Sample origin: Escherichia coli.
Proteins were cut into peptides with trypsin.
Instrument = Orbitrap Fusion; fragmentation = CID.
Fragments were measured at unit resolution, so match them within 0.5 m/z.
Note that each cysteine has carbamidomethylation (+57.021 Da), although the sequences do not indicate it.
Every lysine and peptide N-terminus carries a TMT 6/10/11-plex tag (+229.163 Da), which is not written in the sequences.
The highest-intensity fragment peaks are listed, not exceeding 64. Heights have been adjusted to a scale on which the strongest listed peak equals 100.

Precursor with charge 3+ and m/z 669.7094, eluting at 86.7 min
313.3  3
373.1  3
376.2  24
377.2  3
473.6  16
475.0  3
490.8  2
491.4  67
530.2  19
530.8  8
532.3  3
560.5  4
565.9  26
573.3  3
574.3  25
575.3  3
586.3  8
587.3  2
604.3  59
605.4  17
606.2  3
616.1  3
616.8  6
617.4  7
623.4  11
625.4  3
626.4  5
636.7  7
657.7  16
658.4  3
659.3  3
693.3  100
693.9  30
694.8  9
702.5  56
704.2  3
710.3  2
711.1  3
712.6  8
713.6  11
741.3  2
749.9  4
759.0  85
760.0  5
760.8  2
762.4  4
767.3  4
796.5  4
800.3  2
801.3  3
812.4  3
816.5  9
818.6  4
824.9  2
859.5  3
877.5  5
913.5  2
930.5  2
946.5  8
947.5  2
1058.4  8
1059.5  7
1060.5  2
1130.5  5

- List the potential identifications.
  MNVPFQLADSALDK - 0.99

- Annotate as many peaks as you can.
  * 376.2 = y1
* 377.2 = y1 iso1
* 491.4 = y2
* 530.2 = b7 2+
* 565.9 = b8 2+
* 574.3 = b3
* 575.3 = b3 iso1
* 586.3 = y3-H2O or y9-H2O 2+
* 604.3 = y3
* 605.4 = y3 iso1
* 623.4 = b9 2+
* 657.7 = b10-H2O 2+
* 693.3 = b11-H2O 2+
* 702.5 = b11 2+
* 759.0 = b12 2+
* 762.4 = y5
* 816.5 = b13 2+
* 818.6 = b5
* 859.5 = y6-H2O
* 877.5 = y6
* 930.5 = y7-H2O
* 946.5 = b6
* 947.5 = b6 iso1
* 1130.5 = b8